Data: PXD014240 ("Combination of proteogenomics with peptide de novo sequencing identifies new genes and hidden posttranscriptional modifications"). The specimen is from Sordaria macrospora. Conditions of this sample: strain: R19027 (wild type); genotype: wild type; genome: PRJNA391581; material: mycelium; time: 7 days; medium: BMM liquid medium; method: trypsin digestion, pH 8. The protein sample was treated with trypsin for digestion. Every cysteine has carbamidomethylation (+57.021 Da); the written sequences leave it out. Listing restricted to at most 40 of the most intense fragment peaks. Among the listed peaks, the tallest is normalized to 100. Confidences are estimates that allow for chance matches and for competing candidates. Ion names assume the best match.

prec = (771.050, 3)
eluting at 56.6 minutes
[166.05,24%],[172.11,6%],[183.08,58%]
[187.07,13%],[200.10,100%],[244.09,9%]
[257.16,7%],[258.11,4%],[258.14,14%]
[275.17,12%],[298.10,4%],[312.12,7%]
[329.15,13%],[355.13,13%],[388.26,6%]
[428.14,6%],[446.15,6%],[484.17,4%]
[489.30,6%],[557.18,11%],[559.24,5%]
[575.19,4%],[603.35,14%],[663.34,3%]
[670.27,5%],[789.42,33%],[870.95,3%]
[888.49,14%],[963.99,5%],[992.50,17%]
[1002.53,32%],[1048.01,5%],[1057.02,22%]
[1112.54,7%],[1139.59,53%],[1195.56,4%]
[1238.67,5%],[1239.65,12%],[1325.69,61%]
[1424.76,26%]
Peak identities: 275.17 [y2]; 388.26 [y3]; 489.30 [y4]; 603.35 [y5]; 789.42 [y6]; 888.49 [y7]; 1002.53 [y8]; 1139.59 [y9]; 1238.67 [y10]; 1325.69 [y11]; 663.34 [y11^2]; 1424.76 [y12]; 200.10 [b2]; 329.15 [b3]; 257.16 [y2-18]; 258.14 [y2-17]; 1048.01 [y19-17^2]; 183.08 [b2-17]; 312.12 [b3-17]; 172.11 [a2]; 187.07 [internal EG]; 244.09 [internal EGG]; 258.11 [internal QE]
Sequence: AQEGGESDIVSVHNVWNTLQK
Assignment confidence: almost certain, 99%
Lower-ranked matches: nothing close
Mods: none | Matched intensity: 77% | Bonds covered: 13 of 20 | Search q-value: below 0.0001 | From protein: TauD/TfdA-like domain-containing protein (SMACR_02737, A0A8S9A6P8) | Residues the ladder does not order: A1-Q2, G4-I9, Q20-K21